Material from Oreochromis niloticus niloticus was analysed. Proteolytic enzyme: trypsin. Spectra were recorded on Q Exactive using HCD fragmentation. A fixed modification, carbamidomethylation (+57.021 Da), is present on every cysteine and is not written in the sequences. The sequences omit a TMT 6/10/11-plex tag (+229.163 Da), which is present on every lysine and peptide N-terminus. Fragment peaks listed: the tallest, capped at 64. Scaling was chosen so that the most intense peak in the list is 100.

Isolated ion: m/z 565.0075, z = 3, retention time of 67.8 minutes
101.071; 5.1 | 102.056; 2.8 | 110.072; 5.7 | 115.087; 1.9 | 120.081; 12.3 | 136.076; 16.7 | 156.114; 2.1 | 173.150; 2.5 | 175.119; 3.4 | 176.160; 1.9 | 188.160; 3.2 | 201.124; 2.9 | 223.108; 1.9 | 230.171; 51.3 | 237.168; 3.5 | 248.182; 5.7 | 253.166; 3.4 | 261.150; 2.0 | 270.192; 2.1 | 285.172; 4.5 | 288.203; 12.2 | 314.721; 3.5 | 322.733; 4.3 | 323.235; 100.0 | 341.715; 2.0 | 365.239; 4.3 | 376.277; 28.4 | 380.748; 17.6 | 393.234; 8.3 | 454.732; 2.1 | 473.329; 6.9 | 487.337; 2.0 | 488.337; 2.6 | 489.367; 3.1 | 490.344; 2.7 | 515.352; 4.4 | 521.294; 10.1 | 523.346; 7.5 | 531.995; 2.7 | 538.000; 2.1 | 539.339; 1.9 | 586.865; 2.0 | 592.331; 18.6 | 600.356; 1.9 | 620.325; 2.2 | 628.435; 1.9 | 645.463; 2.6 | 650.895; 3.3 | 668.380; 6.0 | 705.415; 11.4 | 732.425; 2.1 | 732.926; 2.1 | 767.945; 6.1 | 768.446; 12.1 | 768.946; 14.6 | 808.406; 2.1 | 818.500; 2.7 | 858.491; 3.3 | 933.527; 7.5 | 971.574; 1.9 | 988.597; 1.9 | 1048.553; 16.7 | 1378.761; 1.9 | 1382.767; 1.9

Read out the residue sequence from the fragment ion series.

With a charge of 3+, the precursor at m/z 565.0075 amounts to 1692.001 Da as a neutral molecule.

y ions, from the C-terminus, starting at water plus a proton (19.018):
y1 376.277: +357.259 = K(+229.16)
y3 645.463: +269.186 = a mass that would fit L/I + R
y ion 988.597: +343.134 = unidentified residues
From the final y ion to the full peptide (MH+): 704.41 = unidentified residues

Reading the b ions from the N-terminus, with a proton (1.007) as the start:
b1 393.234: +392.227 = Y with the terminal +229.16
b2 521.294: +128.060 = Q
b3 592.331: +71.037 = A
b4 705.415: +113.084 = L/I
b5 818.500: +113.085 = L/I
b6 933.527: +115.027 = D
b7 1048.553: +115.026 = D
MH+ less water exceeds the last b ion by 626.44, corresponding to unidentified residues

These singly charged ions give only part of the sequence: YQALLDD[gap 269.186]K. L stands for leucine or isoleucine, which have the same mass.

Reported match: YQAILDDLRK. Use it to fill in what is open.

269.186: LR, 269.185 by calculation
The whole peptide comes to 1691.998 Da, against 1692.001 measured.

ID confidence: firm, 99%
Annotated peaks:
101.071 imm Q
136.076 imm Y
230.171 whole tag
270.192 int LR
314.721 y_3-NH3++
323.235 y_3++
365.239 a_1
376.277 y_1
380.748 y_4++
393.234 b_1
515.352 y_2-NH3
521.294 b_2
586.865 y_8++
592.331 b_3
628.435 y_3-NH3
645.463 y_3
650.895 y_9++
705.415 b_4
818.500 b_5
858.491 y_5-NH3
933.527 b_6
971.574 y_6-NH3
988.597 y_6
1048.553 b_7